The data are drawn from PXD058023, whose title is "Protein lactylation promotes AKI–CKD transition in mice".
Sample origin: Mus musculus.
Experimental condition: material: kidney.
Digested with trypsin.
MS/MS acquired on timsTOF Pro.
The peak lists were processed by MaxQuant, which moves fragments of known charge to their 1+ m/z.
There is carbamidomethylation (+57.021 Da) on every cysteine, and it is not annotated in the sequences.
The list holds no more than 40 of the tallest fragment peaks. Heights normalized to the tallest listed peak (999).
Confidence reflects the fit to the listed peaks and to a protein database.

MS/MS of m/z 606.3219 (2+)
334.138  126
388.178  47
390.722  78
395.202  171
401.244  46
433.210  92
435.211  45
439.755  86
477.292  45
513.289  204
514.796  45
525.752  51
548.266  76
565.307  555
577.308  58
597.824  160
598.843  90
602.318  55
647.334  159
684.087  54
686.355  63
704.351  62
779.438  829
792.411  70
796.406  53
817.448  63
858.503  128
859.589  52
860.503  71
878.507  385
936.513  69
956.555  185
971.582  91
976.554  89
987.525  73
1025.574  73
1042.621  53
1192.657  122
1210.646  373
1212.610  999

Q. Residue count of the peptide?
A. Residues: 10.

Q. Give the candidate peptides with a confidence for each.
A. DAFVK[hydroxyisobutyryl]GIYGR
ID confidence: highly likely

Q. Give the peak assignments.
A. b_3+ 334.138 | y_3+ 395.202 | b_4+ 433.210 | y_7++ 439.755 | y_8++ 513.289 | y_5+ 565.307 | b_5+ 647.334 | b_6-H2O+ 686.355 | b_6+ 704.351 | y_6+ 779.438 | b_7+ 817.448 | y_7+ 878.507 | y_8+ 1025.574

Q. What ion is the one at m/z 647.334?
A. The ion b_5+ accounts for m/z 647.334: the first 5 residues (DAFVK), charge 1+.

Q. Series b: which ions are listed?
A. b3, b4, b5, b6 and b7.

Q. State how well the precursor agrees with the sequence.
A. The mass error is -4.4 ppm, as the calculated m/z is 606.3246.